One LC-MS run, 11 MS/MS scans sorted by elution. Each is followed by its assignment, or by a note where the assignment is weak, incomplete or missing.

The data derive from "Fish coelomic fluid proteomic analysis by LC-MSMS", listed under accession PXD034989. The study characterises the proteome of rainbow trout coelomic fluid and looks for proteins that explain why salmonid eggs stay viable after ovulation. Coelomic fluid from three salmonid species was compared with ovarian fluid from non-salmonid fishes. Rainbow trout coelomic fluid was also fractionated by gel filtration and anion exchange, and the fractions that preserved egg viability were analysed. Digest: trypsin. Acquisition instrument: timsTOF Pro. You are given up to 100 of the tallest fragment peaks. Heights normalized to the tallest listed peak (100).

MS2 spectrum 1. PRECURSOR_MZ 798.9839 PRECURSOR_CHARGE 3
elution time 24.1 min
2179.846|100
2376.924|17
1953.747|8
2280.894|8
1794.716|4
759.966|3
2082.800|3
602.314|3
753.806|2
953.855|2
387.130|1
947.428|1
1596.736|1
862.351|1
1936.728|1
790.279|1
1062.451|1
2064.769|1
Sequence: NTPEC[Carbamidomethyl]AESC[Carbamidomethyl]FHDGQC[Carbamidomethyl]PETQK, highly likely
Modifications: carbamidomethylation on C5, carbamidomethylation on C9 and carbamidomethylation on C15 | Precursor neutral mass: 2393.930 Da
Explained peaks:
387.130,int. PEC[Carbamidomethyl]
602.314,y5
753.806,y12 2+
947.428,y8
1062.451,y9
1936.728,y16-NH3
1953.747,y16
2064.769,y17-H2O
2082.800,y17
2179.846,y18
2280.894,y19

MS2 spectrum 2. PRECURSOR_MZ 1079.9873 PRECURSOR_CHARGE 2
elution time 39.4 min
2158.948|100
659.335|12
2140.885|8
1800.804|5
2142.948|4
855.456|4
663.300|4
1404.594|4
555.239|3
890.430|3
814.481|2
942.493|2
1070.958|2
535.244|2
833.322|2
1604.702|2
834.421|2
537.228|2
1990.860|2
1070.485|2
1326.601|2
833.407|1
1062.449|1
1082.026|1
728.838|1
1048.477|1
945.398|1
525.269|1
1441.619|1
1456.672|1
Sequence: AVVEGSC[Carbamidomethyl]PC[Carbamidomethyl]GEASPVPNSVDK, highly likely
Modifications: carbamidomethylation on C7 and carbamidomethylation on C9 | Protein: inorganic diphosphatase (LOC109066113, A0A9Q9ZEN0) | Precursor neutral mass: 2157.960 Da
Explained peaks:
525.269,b6-H2O
659.335,y6
728.838,y14 2+
855.456,y8
942.493,y9
945.398,y18 2+
1456.672,y14
Another precursor seems to contribute: EDNPVYDTSM[Oxidation]TGGLQGSESR, 2+, precursor 1079.96. Ions: y5 535.244, b5 555.239, y6 663.300, y8 833.407, y9 890.430, y13 1326.601, y14 1441.619, y17 1800.804

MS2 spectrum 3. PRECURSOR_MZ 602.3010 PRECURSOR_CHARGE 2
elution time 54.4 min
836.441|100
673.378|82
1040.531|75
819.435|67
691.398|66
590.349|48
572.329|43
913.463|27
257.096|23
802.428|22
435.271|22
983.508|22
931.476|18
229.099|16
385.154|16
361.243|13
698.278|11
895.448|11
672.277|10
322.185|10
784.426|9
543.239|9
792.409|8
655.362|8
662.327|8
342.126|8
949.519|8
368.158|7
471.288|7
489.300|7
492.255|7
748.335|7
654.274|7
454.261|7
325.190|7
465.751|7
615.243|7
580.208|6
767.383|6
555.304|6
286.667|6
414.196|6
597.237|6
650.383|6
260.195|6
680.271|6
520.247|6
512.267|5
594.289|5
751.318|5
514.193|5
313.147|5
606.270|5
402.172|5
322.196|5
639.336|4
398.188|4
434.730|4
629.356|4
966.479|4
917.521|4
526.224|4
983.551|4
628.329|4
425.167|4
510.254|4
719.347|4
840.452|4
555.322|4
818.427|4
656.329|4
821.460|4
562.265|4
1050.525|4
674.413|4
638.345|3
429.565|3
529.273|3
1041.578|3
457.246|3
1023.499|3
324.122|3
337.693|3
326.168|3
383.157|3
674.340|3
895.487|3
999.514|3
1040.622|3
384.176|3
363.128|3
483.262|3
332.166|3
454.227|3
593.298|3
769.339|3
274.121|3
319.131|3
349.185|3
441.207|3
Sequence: YGFYTHLFR, almost certain
Modifications: none | Precursor neutral mass: 1202.587 Da
Explained peaks:
286.667,y4 2+
322.185,y2
368.158,b3
435.271,y3
492.255,y7 2+
555.304,y4-NH3
572.329,y4
593.298,prec-H2O 2+
655.362,y5-H2O
673.378,y5
751.318,b6-H2O
769.339,b6
818.427,y6-H2O
836.441,y6
966.479,y7-NH3
983.508,y7
1023.499,y8-NH3
1040.531,y8

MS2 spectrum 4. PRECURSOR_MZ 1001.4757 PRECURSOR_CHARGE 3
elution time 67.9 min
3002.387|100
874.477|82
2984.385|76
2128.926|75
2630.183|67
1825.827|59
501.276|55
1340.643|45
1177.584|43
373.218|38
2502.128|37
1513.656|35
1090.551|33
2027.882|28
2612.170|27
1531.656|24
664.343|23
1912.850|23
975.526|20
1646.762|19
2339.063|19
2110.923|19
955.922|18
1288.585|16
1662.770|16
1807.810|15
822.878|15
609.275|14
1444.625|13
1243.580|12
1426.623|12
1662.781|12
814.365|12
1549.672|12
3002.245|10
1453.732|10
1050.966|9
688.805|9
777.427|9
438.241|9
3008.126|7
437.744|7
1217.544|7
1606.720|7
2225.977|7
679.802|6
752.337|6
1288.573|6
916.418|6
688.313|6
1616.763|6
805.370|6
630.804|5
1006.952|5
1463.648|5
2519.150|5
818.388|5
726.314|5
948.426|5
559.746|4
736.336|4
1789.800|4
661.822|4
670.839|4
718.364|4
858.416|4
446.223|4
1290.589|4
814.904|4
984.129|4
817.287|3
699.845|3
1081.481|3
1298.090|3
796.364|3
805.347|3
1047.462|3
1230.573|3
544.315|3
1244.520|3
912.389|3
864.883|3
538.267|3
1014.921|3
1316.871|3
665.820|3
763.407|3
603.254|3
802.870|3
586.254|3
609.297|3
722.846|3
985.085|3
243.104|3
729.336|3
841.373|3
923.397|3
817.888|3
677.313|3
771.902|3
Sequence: GYSEHQLTSDVASSSLYSDTPLYQPTR, almost certain
Modifications: none | Protein: Adhesive plaque matrix protein-like (LOC109055520, A0A8C1Q9V8) | Precursor neutral mass: 3001.405 Da
Explained peaks:
373.218,y3
437.744,y7 2+
501.276,y4
559.746,b10 2+
609.275,b11 2+
661.822,y11-H2O 2+
664.343,y5
679.802,b13-NH3 2+
688.313,b13 2+
718.364,y12-H2O 2+
777.427,y6
822.878,b16-H2O 2+
874.477,y7
916.418,b8
948.426,b18-NH3 2+
975.526,y8
1090.551,y9
1177.584,y10
1217.544,b11
1288.585,b12
1340.643,y11
1444.625,b14-H2O
1453.732,y12
1531.656,b15-H2O
1549.672,b15
1662.770,b16
1807.810,b17-H2O
1825.827,b17
1912.850,b18
2027.882,b19
2110.923,b20-H2O
2128.926,b20
2225.977,b21
2339.063,b22
2502.128,b23
2612.170,b24-H2O
2630.183,b24
3002.387,prec

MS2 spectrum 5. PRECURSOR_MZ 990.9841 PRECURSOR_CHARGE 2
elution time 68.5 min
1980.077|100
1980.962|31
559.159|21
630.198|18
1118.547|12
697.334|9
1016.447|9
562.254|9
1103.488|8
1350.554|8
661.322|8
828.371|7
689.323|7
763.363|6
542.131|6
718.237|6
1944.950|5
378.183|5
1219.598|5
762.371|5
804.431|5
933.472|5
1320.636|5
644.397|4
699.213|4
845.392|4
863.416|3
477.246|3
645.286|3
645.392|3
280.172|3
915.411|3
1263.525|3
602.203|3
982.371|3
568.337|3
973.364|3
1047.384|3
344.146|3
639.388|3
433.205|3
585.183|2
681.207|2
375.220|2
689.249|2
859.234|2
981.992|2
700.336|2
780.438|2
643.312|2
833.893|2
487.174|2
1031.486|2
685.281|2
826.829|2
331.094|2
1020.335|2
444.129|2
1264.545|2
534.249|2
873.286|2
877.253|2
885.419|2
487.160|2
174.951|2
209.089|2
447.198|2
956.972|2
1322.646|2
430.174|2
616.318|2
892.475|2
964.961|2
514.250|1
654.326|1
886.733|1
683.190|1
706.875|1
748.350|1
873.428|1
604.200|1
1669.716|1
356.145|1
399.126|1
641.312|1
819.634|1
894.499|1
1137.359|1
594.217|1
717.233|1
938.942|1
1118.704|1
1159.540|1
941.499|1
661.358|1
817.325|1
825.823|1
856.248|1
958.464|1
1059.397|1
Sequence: AFVDEVTTGQEC[Carbamidomethyl]GVLLDK, almost certain
Modifications: carbamidomethylation on C12 | Precursor neutral mass: 1979.954 Da
Explained peaks:
375.220,y3
433.205,b4
562.254,b5
643.312,b6-H2O
644.397,y6
661.322,b6
762.371,b7
804.431,y7
845.392,b8-H2O
863.416,b8
873.428,y16-NH3 2+
933.472,y8
981.992,prec-H2O 2+
1031.486,b10-NH3
1118.547,y10
1159.540,b11-H2O
1219.598,y11
1320.636,y12
1980.962,prec

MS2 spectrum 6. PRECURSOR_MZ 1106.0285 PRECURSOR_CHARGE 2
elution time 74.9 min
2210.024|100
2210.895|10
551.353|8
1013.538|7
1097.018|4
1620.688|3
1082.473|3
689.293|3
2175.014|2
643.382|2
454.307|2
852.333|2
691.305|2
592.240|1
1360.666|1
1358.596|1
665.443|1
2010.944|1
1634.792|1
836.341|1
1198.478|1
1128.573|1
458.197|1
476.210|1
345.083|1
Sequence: QAEFTFETEDPSWSQAPLK, highly likely
Modifications: none | Precursor neutral mass: 2210.042 Da
Explained peaks:
458.197,b4-H2O
476.210,b4
643.382,y6
836.341,b7-NH3
1013.538,y9
1097.018,prec-H2O 2+
1128.573,y10
1198.478,b10
1634.792,y14

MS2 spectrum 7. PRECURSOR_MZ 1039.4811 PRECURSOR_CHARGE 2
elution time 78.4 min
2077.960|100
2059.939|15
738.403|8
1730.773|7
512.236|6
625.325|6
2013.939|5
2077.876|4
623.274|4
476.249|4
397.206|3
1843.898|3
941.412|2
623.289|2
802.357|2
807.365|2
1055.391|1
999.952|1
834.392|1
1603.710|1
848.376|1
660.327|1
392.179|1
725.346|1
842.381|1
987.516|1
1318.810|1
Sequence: FSLQM[Oxidation]TTDDGDILLDYSK, highly likely
Modifications: oxidation on M5 | Precursor neutral mass: 2076.948 Da
Explained peaks:
392.179,int. LDY
397.206,y3
476.249,b4
512.236,y4
623.289,b5
625.325,y5
738.403,y6
807.365,b7-H2O
1730.773,y15
1843.898,y16
2077.960,prec

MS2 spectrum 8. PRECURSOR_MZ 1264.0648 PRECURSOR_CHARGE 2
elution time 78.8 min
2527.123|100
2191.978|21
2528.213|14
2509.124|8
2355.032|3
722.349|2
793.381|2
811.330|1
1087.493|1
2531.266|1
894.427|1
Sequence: ATYPFDDGSSYATSGLTADDAVFR, about even
Precursor neutral mass: 2526.115 Da
Explained peaks:
722.349,y6
793.381,y7
894.427,y8
1087.493,y21-H2O 2+
2191.978,y21
2355.032,y22
2527.123,prec

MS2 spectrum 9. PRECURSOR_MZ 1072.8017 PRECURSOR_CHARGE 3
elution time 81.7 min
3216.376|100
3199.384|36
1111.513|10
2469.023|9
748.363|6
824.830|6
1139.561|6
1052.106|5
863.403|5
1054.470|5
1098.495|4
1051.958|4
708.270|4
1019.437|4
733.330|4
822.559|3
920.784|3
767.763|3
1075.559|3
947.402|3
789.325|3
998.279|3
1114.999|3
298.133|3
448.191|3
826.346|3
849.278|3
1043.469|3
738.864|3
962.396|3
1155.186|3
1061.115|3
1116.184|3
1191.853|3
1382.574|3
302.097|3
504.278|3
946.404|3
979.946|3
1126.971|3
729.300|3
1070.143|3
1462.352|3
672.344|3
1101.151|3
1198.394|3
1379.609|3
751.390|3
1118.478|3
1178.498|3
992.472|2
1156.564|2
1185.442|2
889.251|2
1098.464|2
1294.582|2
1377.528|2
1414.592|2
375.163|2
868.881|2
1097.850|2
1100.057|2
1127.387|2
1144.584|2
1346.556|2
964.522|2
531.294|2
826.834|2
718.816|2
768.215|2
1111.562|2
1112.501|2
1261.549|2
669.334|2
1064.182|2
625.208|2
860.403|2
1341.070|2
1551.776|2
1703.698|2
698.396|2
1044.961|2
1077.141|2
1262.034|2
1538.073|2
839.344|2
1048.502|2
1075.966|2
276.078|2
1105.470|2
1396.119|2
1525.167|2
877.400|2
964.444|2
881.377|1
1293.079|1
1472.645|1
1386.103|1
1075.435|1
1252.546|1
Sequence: DC[Carbamidomethyl]LGGEDELDETDKAIENTFTDPM[Oxidation]SEIR, highly likely
Modifications: carbamidomethylation on C2 and oxidation on M24 | Precursor neutral mass: 3215.383 Da
Explained peaks:
504.278,y4
748.363,y6
789.325,b14 2+
824.830,b15 2+
863.403,y7
881.377,b16 2+
947.402,y8-NH3
964.444,y8
992.472,y17 2+
1111.513,y9
1118.478,b20-NH3 2+
1126.971,b20 2+
1293.079,y22 2+
1386.103,y24 2+
2469.023,b22
3216.376,prec

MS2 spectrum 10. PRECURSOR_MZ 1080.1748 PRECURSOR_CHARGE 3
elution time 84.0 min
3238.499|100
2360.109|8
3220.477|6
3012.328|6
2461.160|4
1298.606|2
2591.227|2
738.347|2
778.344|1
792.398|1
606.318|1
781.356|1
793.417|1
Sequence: LLQM[Oxidation]M[Oxidation]ETPSPFSVSVFNDEVYWSDTKR, about even
Precursor neutral mass: 3237.503 Da
Explained peaks:
606.318,y5
778.344,b6
792.398,y6
1298.606,y10
2360.109,y20
2461.160,y21
3012.328,y25
3238.499,prec

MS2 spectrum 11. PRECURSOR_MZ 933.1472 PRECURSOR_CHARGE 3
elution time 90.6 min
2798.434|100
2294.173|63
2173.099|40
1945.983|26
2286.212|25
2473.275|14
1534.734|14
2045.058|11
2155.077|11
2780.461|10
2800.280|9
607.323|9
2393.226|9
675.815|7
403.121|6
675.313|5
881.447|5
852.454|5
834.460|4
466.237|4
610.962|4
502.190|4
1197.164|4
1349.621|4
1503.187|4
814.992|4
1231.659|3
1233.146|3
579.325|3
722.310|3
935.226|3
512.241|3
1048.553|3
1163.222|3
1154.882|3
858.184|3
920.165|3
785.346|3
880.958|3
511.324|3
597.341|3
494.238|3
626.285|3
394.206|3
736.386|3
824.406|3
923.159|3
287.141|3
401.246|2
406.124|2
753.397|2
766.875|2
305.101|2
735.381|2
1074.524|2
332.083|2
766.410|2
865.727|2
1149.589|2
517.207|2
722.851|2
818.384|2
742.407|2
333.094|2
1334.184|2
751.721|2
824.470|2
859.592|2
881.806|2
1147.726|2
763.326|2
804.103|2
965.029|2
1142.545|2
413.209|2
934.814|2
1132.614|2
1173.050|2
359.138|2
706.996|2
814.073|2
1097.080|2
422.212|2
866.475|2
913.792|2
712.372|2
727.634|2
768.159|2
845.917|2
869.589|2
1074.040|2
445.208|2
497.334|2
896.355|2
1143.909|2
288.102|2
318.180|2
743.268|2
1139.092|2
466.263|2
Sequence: EPVWIQVGGALLGKPVSC[Carbamidomethyl]QLETEMR, highly likely
Modifications: carbamidomethylation on C18 | Precursor neutral mass: 2796.420 Da
Explained peaks:
445.208,y7-NH3 2+
494.238,b4-H2O
512.241,b4
607.323,b5-H2O
675.313,y11 2+
675.815,y11 2+ isotope
735.381,b6-H2O
753.397,b6
824.406,y14 2+
824.470,a7
834.460,b7-H2O
852.454,b7
880.958,y15 2+
1132.614,b11-H2O
1349.621,y11
1534.734,y13
1945.983,y18
2045.058,y19
2155.077,y20-H2O
2173.099,y20
2286.212,y21